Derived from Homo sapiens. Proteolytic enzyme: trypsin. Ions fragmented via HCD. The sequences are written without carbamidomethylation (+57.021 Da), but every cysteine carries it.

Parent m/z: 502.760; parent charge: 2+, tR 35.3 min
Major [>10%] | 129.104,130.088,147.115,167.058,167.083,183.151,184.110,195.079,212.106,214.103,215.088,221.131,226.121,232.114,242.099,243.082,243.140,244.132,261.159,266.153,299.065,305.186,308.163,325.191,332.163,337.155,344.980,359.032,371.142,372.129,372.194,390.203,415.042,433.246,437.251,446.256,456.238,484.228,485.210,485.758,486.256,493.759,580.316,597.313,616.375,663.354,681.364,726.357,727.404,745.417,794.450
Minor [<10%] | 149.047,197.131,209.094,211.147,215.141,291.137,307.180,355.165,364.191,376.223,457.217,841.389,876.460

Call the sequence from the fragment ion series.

Precursor m/z 502.760 at 2+ works out to 1003.505 Da neutral mass.

y-ion ladder, read starting at the C-terminus, from H2O plus a proton (19.018):
y1 147.115: +128.097 = K
y2 261.159: +114.044 = N
y3 390.203: +129.044 = E
y5 616.375: +226.172 = maybe L/I + L/I
y6 745.417: +129.042 = E
y7 876.460: +131.043 = M
Taking the last y ion from MH+ leaves 128.05 = Q

Putting the steps together: QME<226.172>ENK. This is not a full sequence.

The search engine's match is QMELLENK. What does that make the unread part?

LL accounts for the 226.172 gap (calc. 226.168).
Whole peptide: calculated 1003.501 Da, measured 1003.505.

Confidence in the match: near certain
Fragment assignments: 129.104 y(1)-H2O, 130.088 y(1)-NH3, 147.115 y(1), 232.114 a(2), 242.099 b(2)-H2O, 243.082 b(2)-NH3, 243.140 y(4)-H2O++, 244.132 y(2)-NH3, 261.159 y(2), 371.142 b(3)-H2O, 372.129 b(3)-NH3, 372.194 y(3)-H2O, 390.203 y(3), 484.228 b(4)-H2O, 485.210 b(4)-NH3, 493.759 p-H2O++, 597.313 b(5)-H2O, 616.375 y(5), 726.357 b(6)-H2O, 727.404 y(6)-H2O, 745.417 y(6), 841.389 b(7)-NH3, 876.460 y(7)